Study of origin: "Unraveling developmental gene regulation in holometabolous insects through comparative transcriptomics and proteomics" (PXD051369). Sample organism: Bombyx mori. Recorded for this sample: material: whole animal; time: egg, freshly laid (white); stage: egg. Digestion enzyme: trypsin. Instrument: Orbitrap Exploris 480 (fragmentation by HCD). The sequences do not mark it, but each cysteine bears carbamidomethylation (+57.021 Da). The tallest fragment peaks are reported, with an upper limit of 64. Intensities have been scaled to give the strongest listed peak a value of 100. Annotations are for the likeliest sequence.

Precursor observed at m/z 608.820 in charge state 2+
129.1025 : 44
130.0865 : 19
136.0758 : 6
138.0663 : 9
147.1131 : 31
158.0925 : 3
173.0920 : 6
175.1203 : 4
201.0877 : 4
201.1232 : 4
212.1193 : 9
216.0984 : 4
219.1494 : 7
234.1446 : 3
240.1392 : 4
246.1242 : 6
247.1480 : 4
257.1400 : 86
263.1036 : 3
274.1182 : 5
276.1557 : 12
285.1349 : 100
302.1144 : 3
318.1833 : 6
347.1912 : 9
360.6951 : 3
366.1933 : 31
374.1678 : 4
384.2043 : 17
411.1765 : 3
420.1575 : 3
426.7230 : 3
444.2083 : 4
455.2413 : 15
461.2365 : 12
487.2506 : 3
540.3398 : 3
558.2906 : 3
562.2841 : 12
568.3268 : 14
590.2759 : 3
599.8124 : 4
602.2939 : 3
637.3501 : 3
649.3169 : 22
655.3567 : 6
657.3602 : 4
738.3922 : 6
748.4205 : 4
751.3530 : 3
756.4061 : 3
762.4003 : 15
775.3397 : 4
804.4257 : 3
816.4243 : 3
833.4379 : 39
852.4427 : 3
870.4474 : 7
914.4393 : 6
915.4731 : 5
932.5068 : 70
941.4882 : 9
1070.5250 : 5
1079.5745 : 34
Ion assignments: [(147.1131, "y1 +K"), (276.1557, "y2 +E"), (347.1912, "y3 +A"), (461.2365, "y4 +N"), (562.2841, "y5 +T"), (649.3169, "y6 +S"), (762.4003, "y7 +L"), (833.4379, "y8 +A"), (932.5068, "y9 +V"), (1079.5745, "y10 +F"), (285.1349, "b2 +HF"), (384.2043, "b3 +V"), (455.2413, "b4 +A"), (568.3268, "b5 +L"), (655.3567, "b6 +S"), (756.4061, "b7 +T"), (870.4474, "b8 +N"), (941.4882, "b9 +A"), (1070.5250, "b10 +E"), (129.1025, "y1-H2O"), (130.0865, "y1-NH3"), (444.2083, "y4-NH3"), (915.4731, "y9-NH3"), (366.1933, "b3-H2O"), (637.3501, "b6-H2O"), (738.3922, "b7-H2O"), (852.4427, "b8-H2O"), (426.7230, "b8-H2O++"), (257.1400, "a2"), (599.8124, "parent-H2O++"), (173.0920, "AE-CO internal"), (201.0877, "AE internal"), (201.1232, "LS internal"), (216.0984, "TN internal"), (318.1833, "FVA internal"), (374.1678, "STNA internal")]
Call: HFVALSTNAEK
How sure: very high
Close rivals: none found
PTMs: none
Chemical formula: C54H85N15O17
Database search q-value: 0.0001
Source protein: Glucose-6-phosphate isomerase (778462, Q2F5I6)
Location: 245-255
Species: Bombyx mori
Observed mass: 1215.625 Da
Residues whose order the peaks leave open: none